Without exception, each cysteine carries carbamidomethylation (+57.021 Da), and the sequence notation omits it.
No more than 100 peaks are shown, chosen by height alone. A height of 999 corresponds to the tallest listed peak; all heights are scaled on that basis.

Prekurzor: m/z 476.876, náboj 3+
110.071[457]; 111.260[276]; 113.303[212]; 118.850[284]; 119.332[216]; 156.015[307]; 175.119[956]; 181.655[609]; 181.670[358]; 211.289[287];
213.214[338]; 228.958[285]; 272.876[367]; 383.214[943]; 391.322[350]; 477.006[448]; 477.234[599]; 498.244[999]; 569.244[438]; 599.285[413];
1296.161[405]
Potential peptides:
* AGHTMACTTDAHR (prob. 0.90)
Mods: only the fixed ones | Elemental formula: C55H89N21O20S2 | Matched intensity: 44% | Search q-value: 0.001 | From protein: Uncharacterized protein Rv0502 (Rv0502, P9WKT1) | Location: 196-208 | Taxon: Mycobacterium tuberculosis | Precursor neutral mass: 1427.606 Da | Order not shown by the fragments: A1-A6, C7-T8, A11-H12
Labelled peaks: H immonium at 110.071; y1+ at 175.119; y3+ at 383.214; y4+ at 498.244; b6+ at 569.244; y5+ at 599.285

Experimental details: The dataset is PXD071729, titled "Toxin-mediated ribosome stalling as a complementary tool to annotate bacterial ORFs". The sample is from Mycobacterium tuberculosis H37Rv. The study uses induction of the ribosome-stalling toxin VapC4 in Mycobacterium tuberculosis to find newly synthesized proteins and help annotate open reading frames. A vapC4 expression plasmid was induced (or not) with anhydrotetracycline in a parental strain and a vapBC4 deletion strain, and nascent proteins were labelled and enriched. Protease: trypsin. Acquired on Orbitrap Eclipse.